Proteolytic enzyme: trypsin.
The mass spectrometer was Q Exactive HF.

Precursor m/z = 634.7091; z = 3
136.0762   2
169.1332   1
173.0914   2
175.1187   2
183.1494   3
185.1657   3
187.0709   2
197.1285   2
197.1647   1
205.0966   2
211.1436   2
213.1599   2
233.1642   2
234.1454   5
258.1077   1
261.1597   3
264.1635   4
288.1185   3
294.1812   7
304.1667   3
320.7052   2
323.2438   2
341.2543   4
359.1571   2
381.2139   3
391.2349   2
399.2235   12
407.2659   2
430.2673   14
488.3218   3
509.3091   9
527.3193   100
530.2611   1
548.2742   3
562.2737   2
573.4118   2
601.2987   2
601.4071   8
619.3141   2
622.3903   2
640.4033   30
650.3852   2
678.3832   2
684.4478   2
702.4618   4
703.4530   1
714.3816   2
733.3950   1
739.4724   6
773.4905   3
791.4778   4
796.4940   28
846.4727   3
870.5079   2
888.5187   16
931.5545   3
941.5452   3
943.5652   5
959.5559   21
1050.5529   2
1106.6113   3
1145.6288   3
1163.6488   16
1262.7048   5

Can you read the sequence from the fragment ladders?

The 3+ precursor ion, m/z 634.7091, has neutral mass 1901.105 Da.

From a start of water plus a proton (19.018), the y ions read from the C-terminal end:
y2 234.1454: +215.1276 = perhaps K + S (order unknown)
y4 430.2673: +196.1219 = perhaps P + V (order unknown)
y5 527.3193: +97.0520 = P
y6 640.4033: +113.0840 = L/I
y7 739.4724: +99.0691 = V
y8 796.4940: +57.0216 = G
y9 943.5652: +147.0712 = F
Step from the last y ion to MH+: 958.55 = a stretch that the mass alone does not identify

b ions, from the N-terminus, starting at a proton (1.007):
b(n) 341.2543: +340.2470 = a stretch that the mass alone does not identify
b(n) 488.3218: +147.0675 = F
b(n) 601.4071: +113.0853 = L/I
b(n) 702.4618: +101.0547 = T
b(n) 773.4905: +71.0287 = A
b(n) 888.5187: +115.0282 = D
b(n) 959.5559: +71.0372 = A
b(n) 1163.6488: +204.0929 = perhaps F + G (order unknown)
b(n) 1262.7048: +99.0560 = V

Reading, N- to C-terminus: {340.2470}FLTADAFGVLP{196.1219}{215.1276} (unresolved stretches are given as masses). Mass does not tell L from I, so L stands for either.

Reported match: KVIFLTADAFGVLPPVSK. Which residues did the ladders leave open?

340.2470: KVI, 340.247 by calculation
196.1219: PV, 196.121 by calculation
215.1276: SK, 215.127 by calculation
Total: 1901.103 Da calculated, 1901.105 Da from the precursor.

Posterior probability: 0.99
Ion assignments:
y2 234.15
y4 430.27
y5 527.32
y5^2+ 264.16
y6 640.40
y6^2+ 320.71
y7 739.47
y8 796.49
y9 943.57
b3 341.25
b4 488.32
b5 601.41
b6 702.46
b7 773.49
b8 888.52
b9 959.56
b11 1163.65
b12 1262.70
y5-18 509.31
y6-18 622.39
b2-17 211.14
b3-18 323.24
b6-18 684.45
b8-18 870.51
b9-18 941.55
b11-18 1145.63
a5 573.41
internal PV-28 169.13
internal TA 173.09
internal VI-28 185.17
internal AD 187.07
internal PV 197.13
internal FG 205.10
internal VI 213.16
internal IF-28 233.16
internal ADA 258.11
internal IF 261.16
internal TAD 288.12
internal PPV 294.18
internal FGV 304.17
internal TADA 359.16
internal PPVS 381.21
internal VLPP 407.27